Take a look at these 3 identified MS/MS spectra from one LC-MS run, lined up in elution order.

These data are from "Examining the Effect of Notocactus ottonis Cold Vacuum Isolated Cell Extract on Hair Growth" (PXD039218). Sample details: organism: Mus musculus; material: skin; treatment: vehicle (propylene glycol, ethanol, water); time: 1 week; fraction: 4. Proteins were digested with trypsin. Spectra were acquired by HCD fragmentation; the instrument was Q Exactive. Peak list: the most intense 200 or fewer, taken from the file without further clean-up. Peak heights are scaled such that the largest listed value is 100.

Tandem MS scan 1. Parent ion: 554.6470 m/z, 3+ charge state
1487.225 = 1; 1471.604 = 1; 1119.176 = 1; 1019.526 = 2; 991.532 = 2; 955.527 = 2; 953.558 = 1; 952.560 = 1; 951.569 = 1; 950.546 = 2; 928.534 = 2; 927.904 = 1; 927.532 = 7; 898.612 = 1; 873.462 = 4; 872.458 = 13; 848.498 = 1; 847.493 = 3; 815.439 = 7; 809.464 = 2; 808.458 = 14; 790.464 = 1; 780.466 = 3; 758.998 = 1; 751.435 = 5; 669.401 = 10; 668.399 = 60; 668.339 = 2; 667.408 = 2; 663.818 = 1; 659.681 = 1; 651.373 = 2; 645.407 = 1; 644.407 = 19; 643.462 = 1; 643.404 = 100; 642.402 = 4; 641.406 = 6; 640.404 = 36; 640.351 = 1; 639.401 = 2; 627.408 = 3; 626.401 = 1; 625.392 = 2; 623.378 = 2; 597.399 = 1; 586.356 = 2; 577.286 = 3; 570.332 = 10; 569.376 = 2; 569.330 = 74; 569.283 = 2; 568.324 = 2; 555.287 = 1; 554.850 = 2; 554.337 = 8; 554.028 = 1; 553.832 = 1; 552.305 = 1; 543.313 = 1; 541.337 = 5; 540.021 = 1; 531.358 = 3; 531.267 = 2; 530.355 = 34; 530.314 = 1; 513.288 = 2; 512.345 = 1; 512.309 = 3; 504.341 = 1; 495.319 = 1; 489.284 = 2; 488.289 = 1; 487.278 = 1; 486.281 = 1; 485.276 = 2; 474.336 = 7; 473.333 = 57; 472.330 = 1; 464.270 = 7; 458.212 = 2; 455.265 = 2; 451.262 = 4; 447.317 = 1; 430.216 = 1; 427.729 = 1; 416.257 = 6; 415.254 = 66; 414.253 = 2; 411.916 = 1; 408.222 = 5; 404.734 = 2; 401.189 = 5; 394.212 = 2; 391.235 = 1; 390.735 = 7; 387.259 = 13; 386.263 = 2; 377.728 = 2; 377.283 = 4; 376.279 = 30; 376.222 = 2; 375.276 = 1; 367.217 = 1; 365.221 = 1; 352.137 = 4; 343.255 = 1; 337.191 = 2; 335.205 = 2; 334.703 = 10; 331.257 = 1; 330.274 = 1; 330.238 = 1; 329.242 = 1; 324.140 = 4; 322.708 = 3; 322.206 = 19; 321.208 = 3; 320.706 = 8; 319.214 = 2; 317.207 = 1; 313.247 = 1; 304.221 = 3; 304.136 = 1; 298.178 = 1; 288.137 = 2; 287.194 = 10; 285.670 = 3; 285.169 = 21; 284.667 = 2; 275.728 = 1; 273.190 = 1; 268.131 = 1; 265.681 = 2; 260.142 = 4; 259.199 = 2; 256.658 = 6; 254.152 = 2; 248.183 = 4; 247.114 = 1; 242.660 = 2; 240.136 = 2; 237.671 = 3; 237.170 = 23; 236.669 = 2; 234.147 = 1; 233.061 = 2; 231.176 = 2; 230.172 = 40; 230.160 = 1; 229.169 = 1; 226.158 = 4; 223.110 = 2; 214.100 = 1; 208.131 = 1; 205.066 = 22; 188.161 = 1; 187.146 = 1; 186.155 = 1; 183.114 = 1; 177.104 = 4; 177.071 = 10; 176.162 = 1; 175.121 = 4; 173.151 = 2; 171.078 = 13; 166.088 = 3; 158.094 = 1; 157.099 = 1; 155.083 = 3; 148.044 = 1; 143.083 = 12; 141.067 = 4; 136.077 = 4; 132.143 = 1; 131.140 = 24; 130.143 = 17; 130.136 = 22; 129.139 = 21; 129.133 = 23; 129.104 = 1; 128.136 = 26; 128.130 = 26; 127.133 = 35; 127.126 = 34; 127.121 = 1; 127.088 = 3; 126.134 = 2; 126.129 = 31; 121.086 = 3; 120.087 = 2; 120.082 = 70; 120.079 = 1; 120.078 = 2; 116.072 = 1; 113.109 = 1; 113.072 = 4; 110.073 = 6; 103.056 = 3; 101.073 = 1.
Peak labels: 376.279 [y1 +K(+229.16)]; 473.333 [y2 +P]; 237.170 [y2++]; 530.355 [y3 +G]; 265.681 [y3++]; 643.404 [y4 +P(+15.99)]; 322.206 [y4++]; 847.493 [y6 +GF]; 287.194 [b1 +(+229.16)-G]; 415.254 [b2 +Q]; 512.309 [b3 +P]; 569.330 [b4 +G]; 668.399 [b5 +V]; 815.439 [b6 +M(+15.99)]; 872.458 [b7 +G]; 1019.526 [b8 +F]; 512.345 [y3-H2O]; 625.392 [y4-H2O]; 552.305 [b4-NH3]; 651.373 [b5-NH3]; 751.435 [b6-CH4SO]; 808.458 [b7-CH4SO]; 955.527 [b8-CH4SO]; 259.199 [a1]; 387.259 [a2]; 541.337 [a4]; 640.404 [a5]; 991.532 [a8]; 127.088 [int(PG-CO)]; 129.104 [int(GV-CO)]; 143.083 [int(P(+15.99)G-CO)]; 155.083 [int(PG)]; 157.099 [int(GV)]; 171.078 [int(P(+15.99)G)]; 177.071 [int(M(+15.99)G-CO)]; 205.066 [int(M(+15.99)G)]; 247.114 [int(VM(+15.99))]; 254.152 [int(PGV)]; 268.131 [int(P(+15.99)GP)]; 304.136 [int(GVM(+15.99))]; 352.137 [int(M(+15.99)GF)]; 401.189 [int(PGVM(+15.99))]; 458.212 [int(PGVM(+15.99)G)]; 101.073 [Q immonium]; 120.082 [F immonium]; 230.172 [whole tag]; 126.129 [reporter]; 126.134 [reporter]; 127.121 [reporter]; 127.126 [reporter]; 127.133 [reporter]; 128.130 [reporter]; 128.136 [reporter]; 129.133 [reporter]; 129.139 [reporter]; 130.136 [reporter]; 130.143 [reporter]; 131.140 [reporter]; 121.086 [F immonium iso1]; 132.143 [reporter iso1]; 231.176 [whole tag iso1]; 237.671 [y2++ iso1]; 322.708 [y4++ iso1]; 377.283 [y1 iso1]; 416.257 [b2 iso1]; 474.336 [y2 iso1]; 531.358 [y3 iso1]; 570.332 [b4 iso1]; 626.401 [y4-H2O iso1]; 641.406 [a5 iso1]; 644.407 [y4 iso1]; 645.407 [y4 iso2]; 669.401 [b5 iso1]; 809.464 [b7-CH4SO iso1]; 848.498 [y6 iso1]; 873.462 [b7 iso1]
Peptide: (+229.16)-GQPGVM(+15.99)GFP(+15.99)GPK(+229.16) (0.90)

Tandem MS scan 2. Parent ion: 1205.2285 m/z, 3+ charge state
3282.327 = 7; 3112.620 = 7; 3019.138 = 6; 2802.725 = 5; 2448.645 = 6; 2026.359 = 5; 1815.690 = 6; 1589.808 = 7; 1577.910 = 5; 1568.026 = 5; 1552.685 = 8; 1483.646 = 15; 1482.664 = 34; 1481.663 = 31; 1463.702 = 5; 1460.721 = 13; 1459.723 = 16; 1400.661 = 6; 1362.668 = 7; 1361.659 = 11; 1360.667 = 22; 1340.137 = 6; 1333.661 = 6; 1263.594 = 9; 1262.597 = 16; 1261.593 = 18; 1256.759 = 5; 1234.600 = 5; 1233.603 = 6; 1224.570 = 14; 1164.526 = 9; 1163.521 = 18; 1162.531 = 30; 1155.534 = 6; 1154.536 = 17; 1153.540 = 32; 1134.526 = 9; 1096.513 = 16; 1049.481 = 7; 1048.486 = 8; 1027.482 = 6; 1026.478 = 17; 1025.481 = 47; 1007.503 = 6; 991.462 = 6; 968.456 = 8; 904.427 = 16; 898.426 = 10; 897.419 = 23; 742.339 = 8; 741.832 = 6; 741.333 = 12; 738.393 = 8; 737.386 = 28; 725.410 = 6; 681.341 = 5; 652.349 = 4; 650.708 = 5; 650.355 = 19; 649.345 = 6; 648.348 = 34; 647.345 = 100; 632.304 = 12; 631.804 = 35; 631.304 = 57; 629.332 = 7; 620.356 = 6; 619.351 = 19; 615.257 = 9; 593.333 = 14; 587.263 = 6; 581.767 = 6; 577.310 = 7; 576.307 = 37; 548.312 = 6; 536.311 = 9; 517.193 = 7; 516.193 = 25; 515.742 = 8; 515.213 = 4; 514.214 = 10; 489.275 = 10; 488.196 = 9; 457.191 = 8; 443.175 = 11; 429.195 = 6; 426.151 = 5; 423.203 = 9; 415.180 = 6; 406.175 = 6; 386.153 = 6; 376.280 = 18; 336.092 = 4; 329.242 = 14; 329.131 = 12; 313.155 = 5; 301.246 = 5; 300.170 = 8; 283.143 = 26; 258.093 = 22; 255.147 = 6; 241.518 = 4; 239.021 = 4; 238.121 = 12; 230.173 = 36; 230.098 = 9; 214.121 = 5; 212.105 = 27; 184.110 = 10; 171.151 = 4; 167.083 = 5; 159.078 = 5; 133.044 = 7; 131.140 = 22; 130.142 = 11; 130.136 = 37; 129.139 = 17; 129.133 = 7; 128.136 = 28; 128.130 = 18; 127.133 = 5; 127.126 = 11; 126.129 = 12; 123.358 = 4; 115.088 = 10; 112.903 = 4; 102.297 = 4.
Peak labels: 376.280 [y1 +K(+229.16)]; 536.311 [y2 +C(+57.02)]; 593.333 [y3 +G]; 650.355 [y4 +G]; 737.386 [y5 +S]; 897.419 [y6 +C(+57.02)]; 968.456 [y7 +A]; 1025.481 [y8 +G]; 1096.513 [y9 +A]; 1153.540 [y10 +G]; 1224.570 [y11 +A]; 1481.663 [y13 +PC(+57.02)]; 741.333 [y13++]; 1552.685 [y14 +A]; 329.242 [b1 +(+229.16)-V]; 489.275 [b2 +C(+57.02)]; 576.307 [b3 +S]; 647.345 [b4 +A]; 904.427 [b6 +PC(+57.02)]; 991.462 [b7 +S]; 1048.486 [b8 +G]; 1162.531 [b9 +N]; 1261.593 [b10 +V]; 1360.667 [b11 +V]; 1459.723 [b12 +V]; 629.332 [b4-H2O]; 301.246 [a1]; 548.312 [a3]; 619.351 [a4]; 1134.526 [a9]; 1233.603 [a10]; 159.078 [int(SA)]; 184.110 [int(PN-CO)]; 212.105 [int(PN)]; 214.121 [int(NV)]; 230.098 [int(PC(+57.02)-CO)]; 258.093 [int(PC(+57.02))]; 283.143 [int(PNA)]; 313.155 [int(TPN)]; 329.131 [int(APC(+57.02))]; 386.153 [int(PC(+57.02)AG)]; 443.175 [int(PNAC(+57.02))]; 457.191 [int(PC(+57.02)AGA)]; 514.214 [int(PNAC(+57.02)A)]; 516.193 [int(PC(+57.02)SGN)]; 615.257 [int(PC(+57.02)SGNV)]; 133.044 [C(cam) immonium]; 230.173 [whole tag]; 126.129 [reporter]; 127.126 [reporter]; 127.133 [reporter]; 128.130 [reporter]; 128.136 [reporter]; 129.133 [reporter]; 129.139 [reporter]; 130.136 [reporter]; 130.142 [reporter]; 131.140 [reporter]; 515.213 [int(PNAC(+57.02)A) iso1]; 517.193 [int(PC(+57.02)SGN) iso1]; 577.310 [b3 iso1]; 620.356 [a4 iso1]; 648.348 [b4 iso1]; 738.393 [y5 iso1]; 741.832 [y13++ iso1]; 742.339 [y13++ iso2]; 898.426 [y6 iso1]; 1026.478 [y8 iso1]; 1027.482 [y8 iso2]; 1049.481 [b8 iso1]; 1154.536 [y10 iso1]; 1155.534 [y10 iso2]; 1234.600 [a10 iso1]; 1262.597 [b10 iso1]; 1263.594 [b10 iso2]; 1361.659 [b11 iso1]; 1362.668 [b11 iso2]; 1460.721 [b12 iso1]; 1482.664 [y13 iso1]
Peptide: (+229.16)-VC(+57.02)SAPC(+57.02)SGNVVVGTPNAC(+57.02)APC(+57.02)AGAGAC(+57.02)SGGC(+57.02)K(+229.16) isolated at M+2 (0.85); alternatively (+229.16)-VC(+57.02)SAPC(+57.02)SGNVVVGTPN(+0.98)AC(+57.02)APC(+57.02)AGAGAC(+57.02)SGGC(+57.02)K(+229.16) isolated at M+1 (0.15)

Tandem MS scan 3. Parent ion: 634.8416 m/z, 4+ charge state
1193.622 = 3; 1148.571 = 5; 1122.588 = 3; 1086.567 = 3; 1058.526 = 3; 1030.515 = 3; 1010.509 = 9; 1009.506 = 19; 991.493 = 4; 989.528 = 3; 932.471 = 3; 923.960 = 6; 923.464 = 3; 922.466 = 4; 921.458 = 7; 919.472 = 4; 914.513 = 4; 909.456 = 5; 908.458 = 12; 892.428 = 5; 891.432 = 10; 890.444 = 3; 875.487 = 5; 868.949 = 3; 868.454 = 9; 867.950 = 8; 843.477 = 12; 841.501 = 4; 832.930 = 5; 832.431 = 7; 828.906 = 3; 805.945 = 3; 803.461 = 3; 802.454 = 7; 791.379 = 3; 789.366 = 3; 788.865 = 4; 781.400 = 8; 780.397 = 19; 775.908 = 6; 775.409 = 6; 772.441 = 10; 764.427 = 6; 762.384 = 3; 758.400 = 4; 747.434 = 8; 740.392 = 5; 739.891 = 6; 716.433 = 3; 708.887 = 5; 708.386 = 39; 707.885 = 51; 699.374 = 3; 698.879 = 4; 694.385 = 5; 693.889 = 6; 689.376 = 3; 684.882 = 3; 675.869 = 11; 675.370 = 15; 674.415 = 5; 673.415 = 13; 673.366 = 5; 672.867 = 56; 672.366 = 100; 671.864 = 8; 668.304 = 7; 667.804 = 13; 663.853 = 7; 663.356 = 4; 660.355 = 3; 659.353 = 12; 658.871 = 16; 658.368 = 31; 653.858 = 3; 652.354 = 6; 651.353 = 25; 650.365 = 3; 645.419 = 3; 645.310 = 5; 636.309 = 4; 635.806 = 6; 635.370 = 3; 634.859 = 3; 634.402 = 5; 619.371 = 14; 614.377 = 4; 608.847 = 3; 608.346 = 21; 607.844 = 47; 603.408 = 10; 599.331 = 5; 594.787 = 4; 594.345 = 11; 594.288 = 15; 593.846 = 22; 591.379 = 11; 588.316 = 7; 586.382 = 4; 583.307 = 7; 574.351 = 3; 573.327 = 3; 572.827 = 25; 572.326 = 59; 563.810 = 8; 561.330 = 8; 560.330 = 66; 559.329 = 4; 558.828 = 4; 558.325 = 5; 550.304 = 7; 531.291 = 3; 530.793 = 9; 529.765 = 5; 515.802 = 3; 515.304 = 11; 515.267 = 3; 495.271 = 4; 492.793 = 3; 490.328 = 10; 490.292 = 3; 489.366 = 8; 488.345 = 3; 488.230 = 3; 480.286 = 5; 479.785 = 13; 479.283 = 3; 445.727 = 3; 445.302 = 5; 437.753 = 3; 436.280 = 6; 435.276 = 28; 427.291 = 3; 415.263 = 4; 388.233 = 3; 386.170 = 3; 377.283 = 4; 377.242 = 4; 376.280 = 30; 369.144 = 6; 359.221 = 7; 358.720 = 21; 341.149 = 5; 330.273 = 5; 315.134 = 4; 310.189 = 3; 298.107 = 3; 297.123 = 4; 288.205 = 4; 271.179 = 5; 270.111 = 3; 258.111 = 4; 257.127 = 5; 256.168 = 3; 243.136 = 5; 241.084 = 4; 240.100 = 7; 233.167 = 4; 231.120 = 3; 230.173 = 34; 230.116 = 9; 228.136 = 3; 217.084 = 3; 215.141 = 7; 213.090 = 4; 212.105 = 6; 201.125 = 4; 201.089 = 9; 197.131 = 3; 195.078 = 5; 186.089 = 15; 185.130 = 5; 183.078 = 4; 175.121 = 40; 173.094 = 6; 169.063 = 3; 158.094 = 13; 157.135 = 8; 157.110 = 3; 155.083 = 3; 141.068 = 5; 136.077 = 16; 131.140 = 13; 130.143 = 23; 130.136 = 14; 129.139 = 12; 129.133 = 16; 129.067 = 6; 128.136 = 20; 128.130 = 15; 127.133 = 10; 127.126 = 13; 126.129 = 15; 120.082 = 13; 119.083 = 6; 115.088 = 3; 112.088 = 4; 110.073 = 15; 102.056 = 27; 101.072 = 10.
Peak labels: 175.121 [y1 +R]; 591.379 [y4 +FLR]; 583.307 [y9++]; 675.370 [y11++ +AL]; 739.891 [y12++ +E]; 775.409 [y13++ +A]; 832.431 [y14++ +N]; 867.950 [y15++ +A]; 932.471 [y16++ +E]; 445.302 [b2 +K(+229.16)S]; 560.330 [b3 +D]; 673.415 [b4 +L]; 802.454 [b5 +E]; 157.110 [y1-H2O]; 158.094 [y1-NH3]; 574.351 [y4-NH3]; 689.376 [y5-NH3]; 919.472 [y7-NH3]; 1148.571 [y9-NH3]; 923.960 [y16-NH3++]; 427.291 [b2-H2O]; 330.273 [a1]; 645.419 [a4]; 101.072 [Q immonium]; 102.056 [E immonium]; 112.088 [R-NH3 immonium]; 120.082 [F immonium]; 230.173 [whole tag]; 126.129 [reporter]; 127.126 [reporter]; 127.133 [reporter]; 128.130 [reporter]; 128.136 [reporter]; 129.133 [reporter]; 129.139 [reporter]; 130.136 [reporter]; 130.143 [reporter]; 131.140 [reporter]; 561.330 [b3 iso1]; 674.415 [b4 iso1]; 675.869 [y11++ iso1]; 740.392 [y12++ iso1]; 775.908 [y13++ iso1]; 803.461 [b5 iso1]; 832.930 [y14++ iso1]; 868.454 [y15++ iso1]; 868.949 [y15++ iso2]
Peptide: K(+229.16)SDLEANAEALTQETDFLRR (0.98)